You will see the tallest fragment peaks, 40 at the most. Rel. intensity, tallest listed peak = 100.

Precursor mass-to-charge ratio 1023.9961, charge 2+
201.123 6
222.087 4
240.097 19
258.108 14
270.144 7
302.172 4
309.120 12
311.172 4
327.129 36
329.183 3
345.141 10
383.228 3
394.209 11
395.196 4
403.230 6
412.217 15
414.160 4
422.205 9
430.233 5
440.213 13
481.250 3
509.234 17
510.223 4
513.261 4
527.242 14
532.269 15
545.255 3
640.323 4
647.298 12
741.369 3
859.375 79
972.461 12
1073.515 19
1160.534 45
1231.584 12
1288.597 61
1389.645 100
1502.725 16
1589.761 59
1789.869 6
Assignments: y5 at 647.30, y7 +PN[Deamidated] at 859.38, y8 +L at 972.46, y9 +T at 1073.52, y10 +S at 1160.53, y11 +A at 1231.58, y12 +G at 1288.60, y13 +T at 1389.65, y14 +I at 1502.73, y15 +S at 1589.76, y17 +SI at 1789.87, b2 +EQ at 258.11, b3 +S at 345.14, b5 +IS at 545.26, b2-18 at 240.10, b3-18 at 327.13, b4-18 at 440.21, b5-18 at 527.24, b6-18 at 640.32, b7-18 at 741.37, int SI at 201.12, int SIT at 302.17, int QSI-18 at 311.17, int QSI at 329.18
Call: EQSISITGASTLPN[Deamidated]EEVDR (confidence 98%)
PTMs: deamidation on N14
Formula: C84H139N23O36
Theoretical neutral mass: 2045.9753 Da
Intensity explained: 82%
Bonds covered: 12 of 18
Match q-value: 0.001
Protein match: Chaperone protein DnaK (dnaK, A0ABT6F1E4)
Location: 490-508
Neutral mass: 2045.978 Da

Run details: Organisms in this study: Synechococcus sp. and Picosynechococcus sp. PCC 7002. APEX2 proximity labelling was used to map the thylakoid lumen proteome of the cyanobacterium Synechococcus sp. PCC 7002. Biotinylated proteins from cells expressing lumen-targeted PsbU-APEX2 were compared with those from cells expressing cytoplasmic GFP-APEX2 (two independent samples each) by label-free proteomics. Conditions of this sample: strain: PCC 7002; material: cells; medium: A+ medium, 37 °C, continuous light; treatment: biotin-phenol 2.5 mM 30 min then H2O2 10 mM 1 min (APEX2 labelling); extract: streptavidin enrichment of biotinylated proteins, on-bead trypsin digest. Proteolytic enzyme: trypsin. Recorded on Q Exactive HF-X. Processing: isotope clusters collapsed and converted to charge 1; other peaks left as measured.